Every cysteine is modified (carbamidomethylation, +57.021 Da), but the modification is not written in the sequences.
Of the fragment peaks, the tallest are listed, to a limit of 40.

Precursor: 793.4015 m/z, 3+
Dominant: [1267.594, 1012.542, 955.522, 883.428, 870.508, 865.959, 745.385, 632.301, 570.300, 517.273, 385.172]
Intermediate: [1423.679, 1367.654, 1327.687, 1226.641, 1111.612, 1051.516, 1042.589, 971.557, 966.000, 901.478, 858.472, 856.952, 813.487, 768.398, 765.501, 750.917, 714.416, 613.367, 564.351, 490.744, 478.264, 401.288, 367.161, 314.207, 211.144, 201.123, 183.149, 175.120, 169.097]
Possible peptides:
1. ALRGGDPTDPATDVGPLIDEAAAR - very high, 99%
Precursor error: -2.0 ppm
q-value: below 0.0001
Protein match: Succinate-semialdehyde dehydrogenase I, NADP-dependent (FRAAL6082, Q0RCW8)
Protein positions: 312-335
Stretches of unproven order: A1-D6, P7-T8, E20-A23
Fragment matches: 1012.542 = y10+, 883.428 = b9+, 955.522 = y9+, 570.300 = b6+, 632.301 = y6+, 745.385 = y7+, 385.172 = internal TDPA, 1267.594 = b13+, 517.273 = y5+, 1111.612 = y11+, 175.120 = y1+, 478.264 = y9++, 858.472 = y8+, 1226.641 = y12+, 1423.679 = b15+, 183.149 = internal PL-CO, 768.398 = b8+, 1327.687 = y13+, 169.097 = internal PA, 1051.516 = b11+, 211.144 = internal PL, 490.744 = b10++

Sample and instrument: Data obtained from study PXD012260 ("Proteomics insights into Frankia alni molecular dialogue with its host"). Organism: Frankia alni ACN14a. Recorded for this sample: strain: ACN14a. Proteolytic enzyme: trypsin. Source instrument: Q Exactive.